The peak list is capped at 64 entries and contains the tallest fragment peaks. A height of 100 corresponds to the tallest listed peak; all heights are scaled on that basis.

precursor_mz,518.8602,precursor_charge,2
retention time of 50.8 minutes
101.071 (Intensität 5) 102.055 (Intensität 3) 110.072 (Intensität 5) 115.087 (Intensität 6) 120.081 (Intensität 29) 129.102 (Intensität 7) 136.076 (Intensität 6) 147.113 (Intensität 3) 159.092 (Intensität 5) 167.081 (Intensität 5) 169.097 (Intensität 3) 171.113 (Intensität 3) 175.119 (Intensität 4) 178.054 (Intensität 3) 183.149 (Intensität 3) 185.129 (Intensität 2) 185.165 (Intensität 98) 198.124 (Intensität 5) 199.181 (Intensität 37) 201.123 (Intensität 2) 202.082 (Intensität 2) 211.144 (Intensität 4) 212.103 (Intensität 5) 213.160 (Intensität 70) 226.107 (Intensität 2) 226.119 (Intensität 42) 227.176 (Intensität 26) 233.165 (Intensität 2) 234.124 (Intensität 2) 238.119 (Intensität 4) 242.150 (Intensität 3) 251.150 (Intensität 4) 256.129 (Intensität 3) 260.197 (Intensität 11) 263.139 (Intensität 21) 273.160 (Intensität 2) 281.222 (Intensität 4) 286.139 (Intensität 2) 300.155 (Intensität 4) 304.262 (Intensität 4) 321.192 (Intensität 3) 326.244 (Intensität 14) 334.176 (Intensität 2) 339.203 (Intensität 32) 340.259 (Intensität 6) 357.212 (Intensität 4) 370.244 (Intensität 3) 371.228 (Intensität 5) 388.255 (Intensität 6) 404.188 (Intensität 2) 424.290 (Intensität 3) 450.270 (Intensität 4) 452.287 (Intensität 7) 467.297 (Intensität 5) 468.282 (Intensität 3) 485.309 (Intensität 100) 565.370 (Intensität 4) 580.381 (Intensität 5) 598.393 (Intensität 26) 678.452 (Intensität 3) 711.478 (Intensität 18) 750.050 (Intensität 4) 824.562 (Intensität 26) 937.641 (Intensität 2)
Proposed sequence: VLLILPQLK 99%
Mods: none; Theoretical neutral mass: 1035.7056 Da; Intensity explained: 77%; Backbone bonds with an ion: 8 of 8; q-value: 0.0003
Peak identities:
Imm-Q 101.071
y1-H2O 129.102
y1 147.113
LP-CO internal 183.149
a2 185.165
PQ-CO internal 198.124
LL-CO internal 199.181
LP internal 211.144
b2 213.160
PQ internal 226.119
LL internal 227.176
QL internal 242.150
y2 260.197
b3 326.244
LPQ internal 339.203
LLI internal 340.259
y3-H2O 370.244
y3-NH3 371.228
y3 388.255
ILPQ internal 452.287
y4-H2O 467.297
y4-NH3 468.282
y4 485.309
y5 598.393
y6 711.478
y7 824.562
y8 937.641

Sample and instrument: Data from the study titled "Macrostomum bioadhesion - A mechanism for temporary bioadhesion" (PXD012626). This one is from Macrostomum lignano. Sample details: strain: DV1. Digestion was done with trypsin. Peptides were fragmented with HCD and the spectra were recorded on Q Exactive.